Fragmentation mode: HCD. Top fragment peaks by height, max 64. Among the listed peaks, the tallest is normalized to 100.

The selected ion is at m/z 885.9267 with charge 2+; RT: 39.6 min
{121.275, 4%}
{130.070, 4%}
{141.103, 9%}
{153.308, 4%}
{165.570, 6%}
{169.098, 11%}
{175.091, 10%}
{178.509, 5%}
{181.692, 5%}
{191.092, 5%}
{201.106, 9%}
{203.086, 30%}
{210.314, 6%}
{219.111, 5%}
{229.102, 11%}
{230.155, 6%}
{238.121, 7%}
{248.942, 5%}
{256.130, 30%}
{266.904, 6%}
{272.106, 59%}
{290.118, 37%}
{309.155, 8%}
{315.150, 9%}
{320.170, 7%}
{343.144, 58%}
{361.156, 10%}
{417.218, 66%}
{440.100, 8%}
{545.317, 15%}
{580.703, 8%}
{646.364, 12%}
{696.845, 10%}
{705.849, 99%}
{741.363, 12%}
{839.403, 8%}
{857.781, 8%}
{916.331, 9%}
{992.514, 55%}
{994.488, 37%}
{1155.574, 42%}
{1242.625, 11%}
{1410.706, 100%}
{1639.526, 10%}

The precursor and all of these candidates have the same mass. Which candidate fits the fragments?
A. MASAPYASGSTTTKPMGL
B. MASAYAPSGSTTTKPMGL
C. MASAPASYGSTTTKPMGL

C
The number of matched b and y ions is 11 for A, 11 for B and 13 for C.

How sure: 99%
Ion assignments: 141.103 -> AP-CO internal, 169.098 -> AP internal, 175.091 -> a2, 201.106 -> PM-CO internal, 203.086 -> b2, 229.102 -> PM internal, 238.121 -> SAP-H2O internal, 256.130 -> SAP internal, 272.106 -> b3-H2O, 290.118 -> b3, 320.170 -> y3, 343.144 -> b4-H2O, 361.156 -> b4, 417.218 -> y4, 545.317 -> y5, 646.364 -> y6, 696.845 -> y14-H2O^2, 705.849 -> y14^2, 741.363 -> y15^2, 992.514 -> y10, 1155.574 -> y11, 1242.625 -> y12, 1410.706 -> y14